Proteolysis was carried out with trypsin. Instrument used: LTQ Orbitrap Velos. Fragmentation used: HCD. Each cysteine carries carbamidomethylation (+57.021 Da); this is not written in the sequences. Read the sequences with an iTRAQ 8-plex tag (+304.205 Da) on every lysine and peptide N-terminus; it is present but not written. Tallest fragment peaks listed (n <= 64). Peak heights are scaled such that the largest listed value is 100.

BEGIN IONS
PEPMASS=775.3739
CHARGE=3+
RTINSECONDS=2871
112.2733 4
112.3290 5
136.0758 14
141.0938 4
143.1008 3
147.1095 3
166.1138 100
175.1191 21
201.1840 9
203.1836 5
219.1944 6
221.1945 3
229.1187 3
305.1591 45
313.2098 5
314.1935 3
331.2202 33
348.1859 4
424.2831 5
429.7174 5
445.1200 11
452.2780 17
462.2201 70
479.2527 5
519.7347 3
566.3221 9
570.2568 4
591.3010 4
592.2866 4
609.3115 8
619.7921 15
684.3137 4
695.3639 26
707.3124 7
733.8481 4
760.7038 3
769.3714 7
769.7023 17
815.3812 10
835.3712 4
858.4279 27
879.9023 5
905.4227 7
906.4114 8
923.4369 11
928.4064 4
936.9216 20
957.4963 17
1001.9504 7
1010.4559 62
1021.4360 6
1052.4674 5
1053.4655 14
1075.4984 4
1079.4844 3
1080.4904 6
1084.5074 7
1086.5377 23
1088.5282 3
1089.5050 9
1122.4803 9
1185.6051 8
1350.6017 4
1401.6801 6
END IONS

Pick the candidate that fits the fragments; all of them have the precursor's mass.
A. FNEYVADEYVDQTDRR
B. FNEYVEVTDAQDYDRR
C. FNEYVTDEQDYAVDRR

Answer: B

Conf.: 0.99
Assigned peaks: 136.0758 (immonium Y) | 166.1138 (y2^2+) | 175.1191 (y1) | 229.1187 (internal VE) | 305.1591 (y4^2+) | 313.2098 (y2-H2O) | 314.1935 (y2-NH3) | 331.2202 (y2) | 424.2831 (a1) | 452.2780 (b1) | 462.2201 (y7^2+) | 519.7347 (y8^2+) | 566.3221 (b2) | 570.2568 (y9^2+) | 591.3010 (y4-H2O) | 592.2866 (y4-NH3) | 609.3115 (y4) | 619.7921 (y10^2+) | 684.3137 (y11^2+) | 695.3639 (b3) | 707.3124 (y5-NH3) | 733.8481 (y12^2+) | 769.3714 (precursor-H2O^3+) | 769.7023 (precursor-NH3^3+) | 815.3812 (y13^2+) | 835.3712 (y6-NH3) | 858.4279 (b4) | 879.9023 (y14^2+) | 905.4227 (y7-H2O) | 906.4114 (y7-NH3) | 923.4369 (y7) | 928.4064 (y15-NH3^2+) | 936.9216 (y15^2+) | 957.4963 (b5) | 1021.4360 (y8-NH3) | 1075.4984 (b15^2+) | 1086.5377 (b6) | 1122.4803 (y9-NH3) | 1185.6051 (b7) | 1350.6017 (y11-NH3) | 1401.6801 (b9)